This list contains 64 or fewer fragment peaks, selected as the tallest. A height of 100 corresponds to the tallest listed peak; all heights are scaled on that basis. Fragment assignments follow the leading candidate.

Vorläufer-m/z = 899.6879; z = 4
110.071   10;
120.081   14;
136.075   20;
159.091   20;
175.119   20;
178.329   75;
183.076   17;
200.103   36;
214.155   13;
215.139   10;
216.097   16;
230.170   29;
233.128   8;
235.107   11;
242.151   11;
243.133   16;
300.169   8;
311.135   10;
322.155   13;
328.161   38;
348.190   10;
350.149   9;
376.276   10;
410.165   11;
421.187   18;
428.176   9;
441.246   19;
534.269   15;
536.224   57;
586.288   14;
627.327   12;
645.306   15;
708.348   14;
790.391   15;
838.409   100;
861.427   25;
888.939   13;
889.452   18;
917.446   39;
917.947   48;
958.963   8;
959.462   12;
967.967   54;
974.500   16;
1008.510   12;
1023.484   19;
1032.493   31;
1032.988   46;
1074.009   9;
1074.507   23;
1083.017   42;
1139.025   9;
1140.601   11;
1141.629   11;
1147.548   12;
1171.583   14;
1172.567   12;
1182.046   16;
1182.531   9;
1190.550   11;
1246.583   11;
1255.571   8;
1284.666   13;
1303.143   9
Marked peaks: 175.119 is y1; 536.224 is y4; 1008.510 is y6; 1171.583 is y7; 586.288 is y7²⁺; 1284.666 is y8; 708.348 is y9²⁺; 838.409 is y11²⁺; 888.939 is y12²⁺; 917.446 is y13²⁺; 967.967 is y14²⁺; 1032.493 is y15²⁺; 1083.017 is y16²⁺; 1190.550 is y18²⁺; 200.103 is b2; 328.161 is b3; 441.246 is b4; 627.327 is b5; 790.391 is b6; 861.427 is b7; 974.500 is b8; 958.963 is y14-H2O²⁺; 959.462 is y14-NH3²⁺; 1023.484 is y15-H2O²⁺; 1074.009 is y16-H2O²⁺; 1074.507 is y16-NH3²⁺; 1182.046 is y18-NH3²⁺; 1246.583 is y19-NH3²⁺; 183.076 is b2-NH3; 311.135 is b3-NH3; 300.169 is a3; 214.155 is QL-CO internal; 215.139 is IE-CO internal; 216.097 is SQ internal; 235.107 is YA internal; 242.151 is QL internal; 243.133 is IE internal; 322.155 is WY-CO internal; 348.190 is YAI internal; 350.149 is WY internal; 421.187 is WYA internal; 534.269 is LWYA internal; 136.075 is Y immonium; 159.091 is W immonium; 230.170 is intact tag; 917.947 is y13²⁺+i; 1032.988 is y15²⁺+i
Likeliest peptide: AQQLWYAIIESQTETGTPYMLYK[TMT6plex]DSC[Carbamidomethyl]NR
Confidence: 99%
Mods: a TMT 6/10/11-plex tag on K23 and carbamidomethylation on C26
Chemical formula: C156[13C]4H244N39[15N]O50S2
Monoisotopic mass: 3594.7326 Da
Matched intensity: 80%
Precursor neutral mass: 3594.722 Da
Order not fixed by the main ion series: A1-Q2, I9-E10, S11-Q12, P18-Y19, K23-D24, S25-N27

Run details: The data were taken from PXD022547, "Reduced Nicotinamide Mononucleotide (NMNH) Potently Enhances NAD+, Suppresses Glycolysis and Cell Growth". Taxon: Homo sapiens. The study tests whether reduced nicotinamide mononucleotide (NMNH) raises NAD+ and NADH more strongly than NMN and how it affects glycolysis, the TCA cycle and cell growth. Proteomics of human cultured cells treated with NMNH or control used TMT sixplex labelling, so each run holds a mix of conditions, apparently split into HPLC fractions. Sample conditions: material: cultured cells. Proteolysis: trypsin. Mass spectrometer Orbitrap Fusion Lumos, fragmentation HCD.